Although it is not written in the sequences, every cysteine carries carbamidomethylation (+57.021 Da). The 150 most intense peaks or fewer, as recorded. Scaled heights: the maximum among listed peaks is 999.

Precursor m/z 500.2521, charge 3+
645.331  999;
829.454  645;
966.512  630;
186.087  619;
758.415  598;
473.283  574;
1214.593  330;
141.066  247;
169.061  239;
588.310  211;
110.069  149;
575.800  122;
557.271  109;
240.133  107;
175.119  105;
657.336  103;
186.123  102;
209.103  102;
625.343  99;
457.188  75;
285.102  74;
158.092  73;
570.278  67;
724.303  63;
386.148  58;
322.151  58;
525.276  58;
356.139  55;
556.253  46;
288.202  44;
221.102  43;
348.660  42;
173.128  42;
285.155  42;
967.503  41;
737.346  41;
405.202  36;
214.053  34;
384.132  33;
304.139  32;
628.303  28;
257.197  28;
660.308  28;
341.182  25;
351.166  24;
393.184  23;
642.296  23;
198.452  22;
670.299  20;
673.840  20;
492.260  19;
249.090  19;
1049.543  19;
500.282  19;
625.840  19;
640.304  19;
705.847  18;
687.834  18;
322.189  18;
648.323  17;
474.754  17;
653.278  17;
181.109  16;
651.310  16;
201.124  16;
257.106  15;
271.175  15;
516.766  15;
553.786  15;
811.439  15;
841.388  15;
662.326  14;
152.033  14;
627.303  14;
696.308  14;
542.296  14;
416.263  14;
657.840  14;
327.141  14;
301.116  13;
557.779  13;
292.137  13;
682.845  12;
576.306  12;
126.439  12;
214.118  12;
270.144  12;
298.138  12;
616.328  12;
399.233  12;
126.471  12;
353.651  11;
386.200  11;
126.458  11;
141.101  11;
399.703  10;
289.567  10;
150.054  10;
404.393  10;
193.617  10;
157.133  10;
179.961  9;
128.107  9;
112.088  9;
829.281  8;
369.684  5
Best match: ANVTM[+15.9949]HALGN[+0.9840]GQLR - confident, 99%
Calculated monoisotopic mass: 1497.7358 Da; Precursor mass error: -0.9 ppm; Intensity explained: 78%; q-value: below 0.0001; Source protein: K Homology domain-containing protein (SMACR_06322, A0A8S9A2Y0); Order taken from the database: A1-N2
Fragment matches:
  110.069 Imm-H
  112.088 Imm-R-NH3
  158.092 a2+
  169.061 b2-NH3+
  173.128 internal-VT-CO
  175.119 y1+
  181.109 internal-HA-CO
  186.087 b2+
  186.123 internal-NV-CO
  201.124 internal-VT
  209.103 internal-HA
  214.118 internal-NV
  249.090 internal-TM[+15.9949]
  257.106 internal-M[+15.9949]H-CO
  271.175 y2-NH3+
  285.102 internal-M[+15.9949]H
  285.155 b3+
  288.202 y2+
  301.116 internal-N[+0.9840]GQ
  322.189 internal-HAL
  327.141 b6-NH3++
  356.139 internal-M[+15.9949]HA
  386.148 internal-TM[+15.9949]H
  386.200 b4+
  399.233 y3-NH3+
  416.263 y3+
  457.188 internal-TM[+15.9949]HA
  473.283 y4+
  525.276 y10-CH4SO++
  557.271 y10++
  588.310 y5+
  628.303 y6-NH3+
  645.331 y6+
  657.336 y12++
  657.840 y12++ isotope
  670.299 b6+
  705.847 y13-NH3++
  724.303 b7-NH3+
  758.415 y7+
  829.454 y8+
  966.512 y9+
  1049.543 y10-CH4SO+
  1214.593 y11+

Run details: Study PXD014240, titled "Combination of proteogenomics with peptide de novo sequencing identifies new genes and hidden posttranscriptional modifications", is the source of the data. The sample was obtained from Sordaria macrospora. Protein cleavage by trypsin.